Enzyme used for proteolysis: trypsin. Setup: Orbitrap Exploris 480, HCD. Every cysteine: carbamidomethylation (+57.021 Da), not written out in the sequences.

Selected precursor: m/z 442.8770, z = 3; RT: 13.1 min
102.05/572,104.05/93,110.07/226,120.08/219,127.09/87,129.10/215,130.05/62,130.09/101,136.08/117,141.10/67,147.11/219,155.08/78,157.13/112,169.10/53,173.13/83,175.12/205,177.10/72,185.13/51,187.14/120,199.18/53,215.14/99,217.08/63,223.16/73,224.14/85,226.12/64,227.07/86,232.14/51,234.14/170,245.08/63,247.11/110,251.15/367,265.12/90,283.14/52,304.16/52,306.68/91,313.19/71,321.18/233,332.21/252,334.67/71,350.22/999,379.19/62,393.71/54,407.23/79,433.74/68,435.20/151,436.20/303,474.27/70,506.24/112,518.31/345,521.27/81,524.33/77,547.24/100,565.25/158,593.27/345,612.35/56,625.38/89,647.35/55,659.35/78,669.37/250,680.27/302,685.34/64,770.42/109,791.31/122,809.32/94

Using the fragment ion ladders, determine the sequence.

In neutral form, the 3+ precursor at m/z 442.8770 has a mass of 1325.609 Da.

y series from the C-terminal end, starting value H2O + H+ (19.018):
y1 147.11: +128.09 = K
y2 234.14: +87.03 = S
y3 321.18: +87.04 = S
y4 436.20: +115.02 = tentatively D
y5 565.25: +129.05 = E
y6 680.27: +115.02 = D
y7 809.32: +129.05 = E
Step from the last y ion to MH+: 517.30 = an unresolved gap

The b series is read from the N-terminus and starts from a proton (1.007):
b2 251.15: +250.14 = perhaps H + L/I (order unknown)
b3 350.22: +99.07 = V
b5 518.31: +168.09 = perhaps A + P (order unknown)
b6 647.35: +129.04 = E

That gives <gap 250.14>V<gap 168.09>EDE<gap 115.02>SSK; these steps do not settle the rest.

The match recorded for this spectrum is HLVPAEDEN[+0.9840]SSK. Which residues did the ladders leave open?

The gap of 250.14 is HL, calculated 250.143.
The gap of 168.09 is PA, calculated 168.090.
The gap of 115.02 is N[+0.9840], calculated 115.027.
Its calculated mass is 1325.610 Da, and the precursor gives 1325.609.

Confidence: 0.99
Peak annotations: 147.11 -> y1; 234.14 -> y2; 321.18 -> y3; 436.20 -> y4; 565.25 -> y5; 680.27 -> y6; 809.32 -> y7; 251.15 -> b2; 350.22 -> b3; 224.14 -> b4++; 518.31 -> b5; 647.35 -> b6; 129.10 -> y1-H2O; 130.09 -> y1-NH3; 791.31 -> y7-H2O; 332.21 -> b3-H2O; 223.16 -> a2; 141.10 -> int(PA-CO); 169.10 -> int(PA); 217.08 -> int(ED-CO); 227.07 -> int(ED-H2O); 245.08 -> int(ED); 102.05 -> imm(E); 110.07 -> imm(H)